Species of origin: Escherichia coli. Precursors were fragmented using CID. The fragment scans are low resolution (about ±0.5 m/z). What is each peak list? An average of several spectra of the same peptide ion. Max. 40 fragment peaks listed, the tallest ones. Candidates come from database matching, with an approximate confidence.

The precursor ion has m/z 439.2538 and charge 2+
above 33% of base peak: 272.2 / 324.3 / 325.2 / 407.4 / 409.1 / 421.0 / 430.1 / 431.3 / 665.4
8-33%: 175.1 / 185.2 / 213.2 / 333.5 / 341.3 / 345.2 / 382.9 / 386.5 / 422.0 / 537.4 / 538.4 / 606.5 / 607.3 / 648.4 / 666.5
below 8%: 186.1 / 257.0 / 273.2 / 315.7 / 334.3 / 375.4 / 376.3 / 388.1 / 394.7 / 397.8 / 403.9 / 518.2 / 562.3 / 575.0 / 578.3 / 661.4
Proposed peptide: LVQQHPR
How sure: near certain
PTMs: none
Theoretical neutral mass: 876.4930 Da
Explained intensity: 60%
Protein match: Proline/betaine transporter (proP, P0C0L7)
Position in protein: 491-497
Order taken from the database: none
Matched peaks: 175.1 (y1), 185.2 (a2), 213.2 (b2), 272.2 (y2), 324.3 (b3-NH3), 333.5 (y5^2+), 341.3 (b3), 382.9 (y6^2+), 409.1 (y3), 430.1 (precursor-H2O^2+), 537.4 (y4), 538.4 (y4 13C), 578.3 (a5), 606.5 (b5), 648.4 (y5-NH3), 665.4 (y5), 666.5 (y5 13C)